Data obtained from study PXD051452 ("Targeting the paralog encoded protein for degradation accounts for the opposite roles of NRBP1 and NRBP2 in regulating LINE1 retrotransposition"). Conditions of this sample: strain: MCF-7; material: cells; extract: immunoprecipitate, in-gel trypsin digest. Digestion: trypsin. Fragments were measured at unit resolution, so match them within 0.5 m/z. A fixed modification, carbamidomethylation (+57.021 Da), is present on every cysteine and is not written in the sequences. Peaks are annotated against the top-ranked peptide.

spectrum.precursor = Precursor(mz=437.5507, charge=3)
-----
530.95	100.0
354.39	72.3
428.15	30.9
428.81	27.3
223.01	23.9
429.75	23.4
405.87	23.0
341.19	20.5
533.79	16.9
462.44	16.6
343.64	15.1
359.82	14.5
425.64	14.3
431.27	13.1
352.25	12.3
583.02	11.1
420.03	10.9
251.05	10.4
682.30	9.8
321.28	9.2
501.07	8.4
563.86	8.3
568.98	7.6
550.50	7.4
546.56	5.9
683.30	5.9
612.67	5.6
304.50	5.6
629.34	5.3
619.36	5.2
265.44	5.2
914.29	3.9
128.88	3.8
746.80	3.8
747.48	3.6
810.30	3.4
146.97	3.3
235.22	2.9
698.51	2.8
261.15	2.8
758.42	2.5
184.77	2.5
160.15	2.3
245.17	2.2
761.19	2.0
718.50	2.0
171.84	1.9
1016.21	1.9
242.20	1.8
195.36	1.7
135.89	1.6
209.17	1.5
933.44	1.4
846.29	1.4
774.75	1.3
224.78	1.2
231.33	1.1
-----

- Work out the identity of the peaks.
  146.97: y1 +K, 682.30: y6, 810.30: y7 +K, 405.87: y7(2+), 462.44: y8(2+) +I, 530.95: y9(2+) +H, 354.39: y9(3+), 251.05: b2 +SY, 501.07: b4 +HI, 629.34: b5 +K, 583.02: b10(2+), 223.01: a2

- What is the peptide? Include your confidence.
  1) SYHIKDDAYAK, probability 99%

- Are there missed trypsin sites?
  Cleavage did not occur after K5; the total is 1.